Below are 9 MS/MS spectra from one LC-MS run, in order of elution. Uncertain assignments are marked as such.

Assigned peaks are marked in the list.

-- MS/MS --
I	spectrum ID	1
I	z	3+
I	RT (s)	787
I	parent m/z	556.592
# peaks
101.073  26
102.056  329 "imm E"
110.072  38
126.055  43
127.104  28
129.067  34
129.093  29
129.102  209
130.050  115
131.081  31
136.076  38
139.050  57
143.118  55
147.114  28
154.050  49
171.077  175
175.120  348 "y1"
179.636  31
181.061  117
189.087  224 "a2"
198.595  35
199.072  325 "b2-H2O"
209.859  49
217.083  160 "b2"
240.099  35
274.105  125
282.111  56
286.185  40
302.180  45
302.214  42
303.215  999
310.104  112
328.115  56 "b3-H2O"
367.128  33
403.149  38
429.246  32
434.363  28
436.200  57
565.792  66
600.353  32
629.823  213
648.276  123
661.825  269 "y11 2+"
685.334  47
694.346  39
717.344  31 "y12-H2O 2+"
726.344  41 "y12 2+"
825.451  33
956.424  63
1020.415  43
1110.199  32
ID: TDESNERDAIQFSR
Est. probability: 60%
Competing matches: none of these (40%)

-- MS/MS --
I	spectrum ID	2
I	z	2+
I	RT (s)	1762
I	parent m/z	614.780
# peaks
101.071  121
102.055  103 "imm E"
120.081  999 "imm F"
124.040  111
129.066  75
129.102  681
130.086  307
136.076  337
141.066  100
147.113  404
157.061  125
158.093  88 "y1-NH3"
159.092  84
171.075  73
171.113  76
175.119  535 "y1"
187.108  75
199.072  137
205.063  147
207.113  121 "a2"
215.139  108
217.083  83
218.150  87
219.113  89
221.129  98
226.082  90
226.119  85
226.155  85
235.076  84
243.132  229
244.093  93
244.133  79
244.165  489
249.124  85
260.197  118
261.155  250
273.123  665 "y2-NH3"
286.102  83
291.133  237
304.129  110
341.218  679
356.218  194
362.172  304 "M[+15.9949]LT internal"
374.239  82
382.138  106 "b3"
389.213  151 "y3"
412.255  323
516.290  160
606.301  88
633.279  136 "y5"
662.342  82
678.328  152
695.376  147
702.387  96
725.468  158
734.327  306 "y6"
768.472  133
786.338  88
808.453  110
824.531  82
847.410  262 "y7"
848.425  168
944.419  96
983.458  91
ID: FSM[+15.9949]LTEDVDR
Est. probability: 80%
Competing matches: none of these (20%)

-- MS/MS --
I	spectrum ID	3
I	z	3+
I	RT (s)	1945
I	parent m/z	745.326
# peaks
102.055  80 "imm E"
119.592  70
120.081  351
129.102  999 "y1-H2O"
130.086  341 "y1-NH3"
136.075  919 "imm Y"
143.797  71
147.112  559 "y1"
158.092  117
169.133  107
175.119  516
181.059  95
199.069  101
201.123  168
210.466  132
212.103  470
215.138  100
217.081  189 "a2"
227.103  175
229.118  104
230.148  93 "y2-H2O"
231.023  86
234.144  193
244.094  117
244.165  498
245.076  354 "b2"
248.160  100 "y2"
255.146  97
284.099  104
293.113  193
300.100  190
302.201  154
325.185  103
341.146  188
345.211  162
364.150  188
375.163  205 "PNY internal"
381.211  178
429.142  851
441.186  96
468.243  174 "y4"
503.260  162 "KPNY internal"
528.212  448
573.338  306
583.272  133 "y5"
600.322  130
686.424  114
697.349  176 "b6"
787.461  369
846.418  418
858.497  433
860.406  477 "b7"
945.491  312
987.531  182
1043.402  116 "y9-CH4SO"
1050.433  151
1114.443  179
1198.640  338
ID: DEIKPNYPVADM[+15.9949]M[+15.9949]DDGYTK
Est. probability: 90%
Matched intensity: 35%
Apparently also in the isolation window: SSNPNEATLSTPLR, 2+, precursor 743.88. Ions: y1 175.119, y5 573.338, y7 787.461, y8 858.497, y11 1198.640

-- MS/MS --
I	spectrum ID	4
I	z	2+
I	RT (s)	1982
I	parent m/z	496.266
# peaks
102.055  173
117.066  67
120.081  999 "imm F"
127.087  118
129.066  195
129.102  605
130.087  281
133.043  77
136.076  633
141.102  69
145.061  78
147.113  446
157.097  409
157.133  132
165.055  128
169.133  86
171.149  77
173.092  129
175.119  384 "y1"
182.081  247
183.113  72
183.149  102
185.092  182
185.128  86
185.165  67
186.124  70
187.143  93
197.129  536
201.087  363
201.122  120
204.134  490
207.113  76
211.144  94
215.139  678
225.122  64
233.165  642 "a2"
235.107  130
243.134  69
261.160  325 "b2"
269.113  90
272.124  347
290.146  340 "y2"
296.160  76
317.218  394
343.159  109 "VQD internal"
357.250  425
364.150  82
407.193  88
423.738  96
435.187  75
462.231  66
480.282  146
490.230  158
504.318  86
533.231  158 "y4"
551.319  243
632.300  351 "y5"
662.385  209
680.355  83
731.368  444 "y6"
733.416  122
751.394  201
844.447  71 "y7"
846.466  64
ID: FLVVQDDR
Est. probability: 95%
Matched intensity: 27%

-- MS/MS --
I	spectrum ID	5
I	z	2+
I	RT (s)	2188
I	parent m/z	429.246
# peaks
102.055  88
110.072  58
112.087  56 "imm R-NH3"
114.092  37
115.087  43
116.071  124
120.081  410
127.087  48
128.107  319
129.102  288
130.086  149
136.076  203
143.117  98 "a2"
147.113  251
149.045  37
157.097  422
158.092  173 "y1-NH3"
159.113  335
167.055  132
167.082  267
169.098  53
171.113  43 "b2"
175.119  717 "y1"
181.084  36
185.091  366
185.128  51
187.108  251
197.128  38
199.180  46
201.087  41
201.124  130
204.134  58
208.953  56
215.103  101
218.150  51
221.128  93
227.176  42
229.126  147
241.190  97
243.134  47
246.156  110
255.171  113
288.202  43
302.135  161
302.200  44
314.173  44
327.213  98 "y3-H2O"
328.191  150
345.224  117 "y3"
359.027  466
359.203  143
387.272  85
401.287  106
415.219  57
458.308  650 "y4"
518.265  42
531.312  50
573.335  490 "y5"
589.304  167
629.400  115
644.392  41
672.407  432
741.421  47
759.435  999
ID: GINDLAVR
Est. probability: 85%
Competing matches: none of these (15%)
Matched intensity: 23%

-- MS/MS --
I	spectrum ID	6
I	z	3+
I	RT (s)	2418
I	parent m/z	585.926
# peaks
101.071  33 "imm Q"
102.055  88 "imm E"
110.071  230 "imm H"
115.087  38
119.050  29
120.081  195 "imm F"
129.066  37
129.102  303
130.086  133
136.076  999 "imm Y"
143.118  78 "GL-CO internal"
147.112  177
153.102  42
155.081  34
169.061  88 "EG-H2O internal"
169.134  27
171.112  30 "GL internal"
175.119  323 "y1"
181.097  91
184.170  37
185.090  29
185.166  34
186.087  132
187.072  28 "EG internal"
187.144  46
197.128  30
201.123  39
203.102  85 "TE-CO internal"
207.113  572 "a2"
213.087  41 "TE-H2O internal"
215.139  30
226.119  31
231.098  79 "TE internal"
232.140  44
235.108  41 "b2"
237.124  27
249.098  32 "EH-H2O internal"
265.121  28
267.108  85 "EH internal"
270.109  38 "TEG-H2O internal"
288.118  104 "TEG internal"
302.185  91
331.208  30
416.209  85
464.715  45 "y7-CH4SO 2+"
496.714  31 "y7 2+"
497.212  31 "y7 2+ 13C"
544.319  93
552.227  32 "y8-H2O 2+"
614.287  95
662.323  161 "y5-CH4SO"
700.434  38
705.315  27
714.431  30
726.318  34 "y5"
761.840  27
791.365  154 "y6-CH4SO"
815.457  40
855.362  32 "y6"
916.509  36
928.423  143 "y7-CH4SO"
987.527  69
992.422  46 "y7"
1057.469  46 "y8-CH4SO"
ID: AYTEGLEHEFM[+15.9949]QER
Est. probability: 55%
Competing matches: none of these (45%)

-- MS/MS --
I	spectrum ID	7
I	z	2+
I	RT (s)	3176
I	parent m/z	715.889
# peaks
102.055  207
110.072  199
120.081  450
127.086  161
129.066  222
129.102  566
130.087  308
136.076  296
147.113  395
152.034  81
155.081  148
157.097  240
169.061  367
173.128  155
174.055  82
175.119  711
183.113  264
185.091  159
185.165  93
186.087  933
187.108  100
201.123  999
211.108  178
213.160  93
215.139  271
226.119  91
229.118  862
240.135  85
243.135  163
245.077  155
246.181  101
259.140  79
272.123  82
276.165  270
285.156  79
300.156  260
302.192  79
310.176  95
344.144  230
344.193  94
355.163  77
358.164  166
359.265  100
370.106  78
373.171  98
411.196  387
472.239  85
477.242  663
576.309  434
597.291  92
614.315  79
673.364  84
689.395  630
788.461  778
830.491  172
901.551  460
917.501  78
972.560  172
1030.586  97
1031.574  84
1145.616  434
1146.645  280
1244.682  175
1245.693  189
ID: unknown

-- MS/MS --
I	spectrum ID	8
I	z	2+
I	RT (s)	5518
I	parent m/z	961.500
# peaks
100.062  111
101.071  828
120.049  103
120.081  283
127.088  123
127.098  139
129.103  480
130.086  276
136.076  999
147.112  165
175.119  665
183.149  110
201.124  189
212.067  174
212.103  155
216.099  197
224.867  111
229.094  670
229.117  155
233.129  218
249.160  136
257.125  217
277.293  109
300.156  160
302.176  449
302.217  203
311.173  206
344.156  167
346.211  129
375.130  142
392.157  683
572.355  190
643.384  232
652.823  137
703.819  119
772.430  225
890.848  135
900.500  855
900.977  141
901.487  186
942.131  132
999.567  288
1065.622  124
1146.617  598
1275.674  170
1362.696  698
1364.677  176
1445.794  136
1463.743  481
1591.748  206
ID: no peptide assigned

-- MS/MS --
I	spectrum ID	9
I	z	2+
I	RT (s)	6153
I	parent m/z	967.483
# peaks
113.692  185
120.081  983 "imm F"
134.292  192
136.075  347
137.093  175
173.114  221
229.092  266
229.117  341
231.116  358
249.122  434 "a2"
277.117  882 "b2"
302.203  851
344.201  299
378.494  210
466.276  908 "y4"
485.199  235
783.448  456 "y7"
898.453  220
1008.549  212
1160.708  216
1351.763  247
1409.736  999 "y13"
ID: FEFTPALTEDGIFPPPR
Est. probability: 80%
Competing matches: none of these (20%)

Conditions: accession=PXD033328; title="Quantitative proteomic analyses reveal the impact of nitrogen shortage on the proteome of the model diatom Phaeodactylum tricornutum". Organism of origin: Phaeodactylum tricornutum. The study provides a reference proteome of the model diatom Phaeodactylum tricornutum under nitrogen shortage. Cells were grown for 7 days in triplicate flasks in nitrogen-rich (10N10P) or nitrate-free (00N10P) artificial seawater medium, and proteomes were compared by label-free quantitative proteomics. Experimental condition: strain: Pt1 CCMP2561; material: cells; time: 7 days. Digestion of the proteins employed trypsin. Instrument used: Q Exactive HF. Fragmentation used: HCD.